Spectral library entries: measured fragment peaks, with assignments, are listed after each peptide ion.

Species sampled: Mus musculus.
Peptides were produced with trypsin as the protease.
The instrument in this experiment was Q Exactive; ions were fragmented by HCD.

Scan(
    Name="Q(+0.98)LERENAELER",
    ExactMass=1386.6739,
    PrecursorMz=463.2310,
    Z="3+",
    data=[(102.055, 0.64, "a(1)"), (112.087, 0.11, "R-17 immonium"), (115.086, 0.08), (116.070, 0.09), (129.065, 0.09), (129.102, 0.13), (130.049, 0.06), (136.075, 0.08), (141.065, 0.11), (147.112, 0.05), (157.108, 0.05, "y(1)-18"), (158.092, 0.13, "y(1)-17"), (173.091, 0.08, "int. AE-28"), (175.118, 0.79, "y(1)"), (197.128, 0.87), (201.086, 0.07, "int. AE"), (206.325, 0.06), (215.138, 0.35, "a(2)"), (225.122, 0.25, "b(2)-18"), (226.116, 0.05), (243.133, 0.10, "b(2)"), (251.113, 0.05), (252.097, 0.07), (269.123, 0.18), (286.150, 0.18, "y(2)-18"), (287.134, 0.10, "y(2)-17"), (304.160, 0.39, "y(2)"), (354.165, 0.08, "b(3)-18"), (355.171, 0.10), (382.207, 0.06), (400.192, 0.08, "int. REN"), (400.218, 0.05, "y(3)-17"), (412.697, 0.07, "b(7)-18^2+"), (417.244, 1.00, "y(3)"), (426.208, 0.07), (491.240, 0.05), (500.245, 0.10, "y(8)-17^2+"), (508.758, 0.19, "y(8)^2+"), (510.266, 0.28, "b(4)-18"), (528.276, 0.28, "b(4)"), (537.240, 0.08), (546.287, 0.45, "y(4)"), (555.249, 0.10), (555.761, 0.07), (564.274, 0.14, "y(9)-18^2+"), (564.769, 0.14, "y(9)-17^2+"), (573.279, 0.45, "y(9)^2+"), (581.304, 0.05), (583.245, 0.05), (611.313, 0.10), (617.324, 0.22, "y(5)"), (629.821, 0.13, "y(10)^2+"), (639.308, 0.18, "b(5)-18"), (725.355, 0.07), (731.367, 0.05, "y(6)"), (735.340, 0.05), (736.326, 0.05), (753.350, 0.42, "b(6)-18"), (796.392, 0.15), (807.361, 0.06), (824.387, 0.13, "b(7)-18"), (842.396, 0.07, "b(7)"), (860.408, 0.06, "y(7)"), (936.402, 0.07)]
)
Match confidence: 99%

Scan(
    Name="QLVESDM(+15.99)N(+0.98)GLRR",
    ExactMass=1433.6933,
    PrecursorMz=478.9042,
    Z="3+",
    data=[(101.071, 0.06, "a(1)"), (102.055, 0.10, "E immonium"), (112.087, 0.07, "R-17 immonium"), (129.065, 0.09), (129.102, 0.08), (141.065, 0.07), (142.122, 0.12), (145.096, 0.05), (152.106, 0.09), (169.133, 0.08), (173.091, 0.10), (175.118, 0.39, "y(1)"), (185.164, 0.05), (187.143, 0.23), (196.144, 0.58), (197.128, 0.53), (199.071, 0.05), (201.086, 0.07), (201.122, 0.17, "int. VE-28"), (205.152, 0.06), (214.154, 0.29, "a(2)"), (215.138, 0.15), (224.138, 0.29, "b(2)-18"), (225.123, 0.07, "b(2)-17"), (229.117, 0.14, "int. VE"), (242.149, 0.07, "b(2)"), (251.166, 1.00, "y(4)^2+"), (285.676, 0.10), (296.196, 0.05), (299.674, 0.05), (302.134, 0.04), (308.679, 0.22, "y(5)^2+"), (315.165, 0.06), (323.207, 0.08, "b(3)-18"), (324.190, 0.05, "b(3)-17"), (345.223, 0.06), (350.197, 0.64, "y(6)-64^2+"), (382.196, 0.34, "y(6)^2+"), (407.710, 0.05, "y(7)-64^2+"), (426.196, 0.05), (439.710, 0.05, "y(7)^2+"), (444.208, 0.13), (451.227, 0.44, "y(8)-64^2+"), (451.567, 0.26), (472.901, 0.12, "precursor-18^3+"), (483.226, 0.25, "y(8)^2+"), (484.298, 0.08, "y(4)-17"), (501.324, 0.23, "y(4)"), (506.743, 0.26), (515.748, 0.45, "y(9)-64^2+"), (538.742, 0.15, "y(9)-18^2+"), (543.276, 0.17), (547.747, 0.27, "y(9)^2+"), (565.282, 0.50, "y(10)-64^2+"), (597.281, 0.20, "y(10)^2+"), (598.341, 0.04), (599.325, 0.11, "y(5)-17"), (616.350, 0.05, "y(5)"), (621.825, 0.06), (654.308, 0.17, "b(6)-18"), (672.318, 0.12, "b(6)"), (743.354, 0.42), (844.402, 0.20), (906.408, 0.04)]
)
Match confidence: 99%